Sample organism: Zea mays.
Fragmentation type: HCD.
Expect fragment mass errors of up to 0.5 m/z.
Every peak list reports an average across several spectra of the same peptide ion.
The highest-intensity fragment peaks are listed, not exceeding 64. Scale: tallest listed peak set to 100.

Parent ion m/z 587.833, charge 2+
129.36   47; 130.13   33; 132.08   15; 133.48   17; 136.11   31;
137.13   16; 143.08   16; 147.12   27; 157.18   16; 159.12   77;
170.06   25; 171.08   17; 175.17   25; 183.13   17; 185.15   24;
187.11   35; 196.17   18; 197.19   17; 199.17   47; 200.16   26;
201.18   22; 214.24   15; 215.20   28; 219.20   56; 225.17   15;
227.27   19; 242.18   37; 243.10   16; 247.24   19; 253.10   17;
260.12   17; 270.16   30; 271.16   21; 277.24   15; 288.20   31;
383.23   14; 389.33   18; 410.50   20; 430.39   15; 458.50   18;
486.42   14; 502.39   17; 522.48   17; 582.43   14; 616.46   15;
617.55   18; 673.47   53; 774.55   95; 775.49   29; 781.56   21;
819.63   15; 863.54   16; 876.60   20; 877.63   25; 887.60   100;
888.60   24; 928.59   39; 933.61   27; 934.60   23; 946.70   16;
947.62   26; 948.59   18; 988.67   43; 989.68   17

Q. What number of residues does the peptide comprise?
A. It contains 10 residues.

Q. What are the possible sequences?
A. WTITGNITLR
Reliability: 99%

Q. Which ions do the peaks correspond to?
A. 175.17 y1, 389.33 y3, 616.46 y5, 673.47 y6, 774.55 y7, 887.60 y8, 988.67 y9, 157.18 y1-H2O, 270.16 b2-H2O, 383.23 b3-H2O, 260.12 a2, 288.20 b2 or y2, 502.39 y4 or b4, 775.49 y7 M+1, 888.60 y8 M+1, 989.68 y9 M+1

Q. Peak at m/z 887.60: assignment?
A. The annotation at m/z 887.60 is y8, which stands for the last 8 residues (ITGNITLR), charge 1+.

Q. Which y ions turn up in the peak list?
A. y1, y3, y5, y6, y7, y8 and y9.

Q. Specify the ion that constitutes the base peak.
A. m/z: 887.60 | Ion: y8 | Description: the last 8 residues (ITGNITLR), charge 1+